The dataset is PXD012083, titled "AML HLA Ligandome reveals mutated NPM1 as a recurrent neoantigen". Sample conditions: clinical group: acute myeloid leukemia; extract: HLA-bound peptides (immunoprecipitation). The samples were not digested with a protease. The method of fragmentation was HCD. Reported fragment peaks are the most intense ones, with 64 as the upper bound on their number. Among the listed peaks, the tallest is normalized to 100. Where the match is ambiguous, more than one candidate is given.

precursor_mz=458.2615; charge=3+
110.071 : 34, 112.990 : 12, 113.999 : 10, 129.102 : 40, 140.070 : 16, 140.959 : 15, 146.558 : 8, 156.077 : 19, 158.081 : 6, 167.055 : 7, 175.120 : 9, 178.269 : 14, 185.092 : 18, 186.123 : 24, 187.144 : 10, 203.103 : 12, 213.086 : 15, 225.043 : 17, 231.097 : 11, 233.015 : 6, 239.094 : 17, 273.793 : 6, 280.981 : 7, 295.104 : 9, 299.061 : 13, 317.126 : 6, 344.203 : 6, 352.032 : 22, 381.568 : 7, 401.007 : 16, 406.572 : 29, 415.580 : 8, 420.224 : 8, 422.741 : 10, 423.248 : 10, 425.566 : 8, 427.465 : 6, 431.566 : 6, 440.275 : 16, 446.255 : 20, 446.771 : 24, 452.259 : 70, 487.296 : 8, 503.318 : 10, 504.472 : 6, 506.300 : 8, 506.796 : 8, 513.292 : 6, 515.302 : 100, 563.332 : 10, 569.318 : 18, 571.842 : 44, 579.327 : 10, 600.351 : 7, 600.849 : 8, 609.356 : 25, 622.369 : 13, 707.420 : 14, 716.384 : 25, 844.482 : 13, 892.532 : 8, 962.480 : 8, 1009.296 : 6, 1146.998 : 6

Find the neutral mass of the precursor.
In daltons, 1371.763, from (m/z − 1.00728) × 3.

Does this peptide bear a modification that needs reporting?
No, none.

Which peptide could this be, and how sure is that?
ETIGKKFEKRH - very strong

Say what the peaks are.
y1	156.077
y3	440.275
y4	569.318
y5	716.384
y6	844.482
y6++	422.741
y8++	515.302
y9++	571.842
y9+++	381.568
y10++	622.369
b2	231.097
b10++	609.356
y3-NH3	423.248
y8-H2O++	506.300
y8-NH3++	506.796
y9-NH3++	563.332
b2-H2O	213.086
b10-H2O++	600.351
b10-NH3++	600.849
a2	203.103
parent-H2O+++	452.259
internal GK	186.123
imm H	110.071